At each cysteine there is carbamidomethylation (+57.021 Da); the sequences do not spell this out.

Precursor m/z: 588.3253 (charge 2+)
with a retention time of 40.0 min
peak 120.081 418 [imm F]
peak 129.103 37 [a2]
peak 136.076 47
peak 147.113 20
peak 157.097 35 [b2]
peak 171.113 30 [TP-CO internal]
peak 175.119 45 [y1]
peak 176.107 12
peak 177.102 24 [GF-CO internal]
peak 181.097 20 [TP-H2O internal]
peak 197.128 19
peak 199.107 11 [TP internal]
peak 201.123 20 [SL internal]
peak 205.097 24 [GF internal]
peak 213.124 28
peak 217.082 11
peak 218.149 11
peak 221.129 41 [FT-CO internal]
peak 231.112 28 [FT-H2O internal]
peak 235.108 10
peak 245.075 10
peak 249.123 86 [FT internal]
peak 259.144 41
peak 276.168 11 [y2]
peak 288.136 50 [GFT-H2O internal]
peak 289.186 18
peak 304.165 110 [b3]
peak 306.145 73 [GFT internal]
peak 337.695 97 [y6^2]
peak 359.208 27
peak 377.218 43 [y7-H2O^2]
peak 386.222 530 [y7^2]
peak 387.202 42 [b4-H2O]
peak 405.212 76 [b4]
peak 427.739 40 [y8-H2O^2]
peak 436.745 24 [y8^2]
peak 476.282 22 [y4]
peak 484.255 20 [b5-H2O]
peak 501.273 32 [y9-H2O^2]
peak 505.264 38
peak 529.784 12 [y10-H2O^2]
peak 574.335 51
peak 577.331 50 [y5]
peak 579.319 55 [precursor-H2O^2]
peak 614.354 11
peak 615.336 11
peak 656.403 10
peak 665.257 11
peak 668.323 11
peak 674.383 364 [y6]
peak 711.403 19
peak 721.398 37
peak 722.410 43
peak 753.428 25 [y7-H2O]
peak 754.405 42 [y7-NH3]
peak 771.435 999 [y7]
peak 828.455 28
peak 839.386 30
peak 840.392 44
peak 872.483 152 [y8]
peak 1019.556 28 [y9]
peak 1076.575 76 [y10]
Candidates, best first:
#1 VGFTPPTSLTR	0.99
Mods: none
Calculated mass: 1174.6346 Da
Precursor error: +1.2 ppm
Bonds covered: 9 of 10
Protein: Coiled-coil domain-containing protein 6 (CCDC6, Q16204)
Observed mass: 1174.636 Da

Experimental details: The origin of the sample is Homo sapiens. Peptides were fragmented with HCD.